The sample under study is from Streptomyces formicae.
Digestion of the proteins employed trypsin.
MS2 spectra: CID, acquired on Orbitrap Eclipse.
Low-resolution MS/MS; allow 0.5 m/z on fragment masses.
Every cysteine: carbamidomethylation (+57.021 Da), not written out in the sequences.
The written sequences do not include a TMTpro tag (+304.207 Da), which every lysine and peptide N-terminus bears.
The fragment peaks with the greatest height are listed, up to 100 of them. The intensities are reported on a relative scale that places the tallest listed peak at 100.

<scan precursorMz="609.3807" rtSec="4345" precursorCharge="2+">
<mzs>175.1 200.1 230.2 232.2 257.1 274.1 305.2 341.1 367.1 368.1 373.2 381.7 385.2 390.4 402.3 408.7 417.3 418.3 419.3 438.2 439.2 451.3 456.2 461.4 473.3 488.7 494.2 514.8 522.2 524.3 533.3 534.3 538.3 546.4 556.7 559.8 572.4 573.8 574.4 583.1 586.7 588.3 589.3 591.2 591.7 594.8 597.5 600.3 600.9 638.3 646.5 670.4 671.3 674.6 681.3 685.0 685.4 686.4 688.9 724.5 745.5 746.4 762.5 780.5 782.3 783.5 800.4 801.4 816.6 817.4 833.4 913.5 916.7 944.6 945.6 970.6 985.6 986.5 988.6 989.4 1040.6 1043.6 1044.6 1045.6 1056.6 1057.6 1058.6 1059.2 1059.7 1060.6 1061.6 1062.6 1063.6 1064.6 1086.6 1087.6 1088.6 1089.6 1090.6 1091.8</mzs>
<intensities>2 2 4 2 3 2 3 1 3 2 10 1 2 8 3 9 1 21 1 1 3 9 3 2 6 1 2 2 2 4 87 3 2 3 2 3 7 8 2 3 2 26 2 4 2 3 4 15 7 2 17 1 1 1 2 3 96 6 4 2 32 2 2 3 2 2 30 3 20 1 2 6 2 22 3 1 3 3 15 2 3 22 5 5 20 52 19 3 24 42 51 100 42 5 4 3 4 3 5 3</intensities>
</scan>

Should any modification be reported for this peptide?
No, none to report.

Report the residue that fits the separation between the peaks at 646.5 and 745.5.
The match is valine (V): gap 99.0, residue mass 99.1.

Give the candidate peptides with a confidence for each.
  LDIVAQVR (confidence 0.99)

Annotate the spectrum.
175.1: y1
402.3: y3
473.3: y4
572.4: y5
685.4: y6
800.4: y7
418.3: b1
533.3: b2
646.5: b3
745.5: b4
816.6: b5
944.6: b6
1043.6: b7
257.1: y2-NH3
385.2: y3-NH3
600.3: prec-H2O++
419.3: b1 isotope
534.3: b2 isotope
686.4: y6 isotope
746.4: b4 isotope
801.4: y7 isotope
817.4: b5 isotope
945.6: b6 isotope
1044.6: b7 isotope

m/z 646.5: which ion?
The signal at m/z 646.5 is annotated b3: the first 3 residues (LDI), charge 1+.

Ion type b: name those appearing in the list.
b1, b2, b3, b4, b5, b6 and b7.